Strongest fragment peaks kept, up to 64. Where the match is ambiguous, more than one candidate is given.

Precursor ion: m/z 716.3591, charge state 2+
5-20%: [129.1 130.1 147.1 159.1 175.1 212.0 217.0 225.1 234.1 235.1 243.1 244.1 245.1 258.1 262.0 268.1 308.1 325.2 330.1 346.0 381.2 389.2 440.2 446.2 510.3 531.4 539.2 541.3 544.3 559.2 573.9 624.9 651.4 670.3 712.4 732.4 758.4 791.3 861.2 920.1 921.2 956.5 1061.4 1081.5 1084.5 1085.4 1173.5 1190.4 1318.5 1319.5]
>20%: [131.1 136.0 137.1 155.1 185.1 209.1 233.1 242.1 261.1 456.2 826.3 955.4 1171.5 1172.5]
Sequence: IFSEENSDEIIK(+8.01), probability 0.99
PTMs: a heavy SILAC label on K12
Formula: C56[13C]6H98N12[15N]2O24
Error: +1.1 ppm
Intensity explained: 43%
Backbone bonds with an ion: 10 of 11
Source protein: Anaphase-promoting complex subunit 4 (ANAPC4, Q9UJX5)
Protein's organism: Homo sapiens
Precursor neutral mass: 1430.704 Da
Order taken from the database: S7-D8
Assignments:
| m/z | ion |
|---|---|
| 233.1 | a2 |
| 1171.5 | y10 |
| 1172.5 | y10 M+1 |
| 261.1 | b2 |
| 137.1 | y1-H2O |
| 955.4 | y8 |
| 155.1 | y1 |
| 826.3 | y7 |
| 510.3 | y4 |
| 1084.5 | y9 |
| 956.5 | y8 M+1 |
| 712.4 | y6 |
| 268.1 | y2 |
| 330.1 | b3-H2O |
| 1318.5 | y11 |
| 1085.4 | y9 M+1 |
| 1319.5 | y11 M+1 |
| 381.2 | y3 |

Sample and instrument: The sample material stems from Homo sapiens. What were the spectra measured on? Orbitrap Fusion. Expect fragment mass errors of up to 0.5 m/z.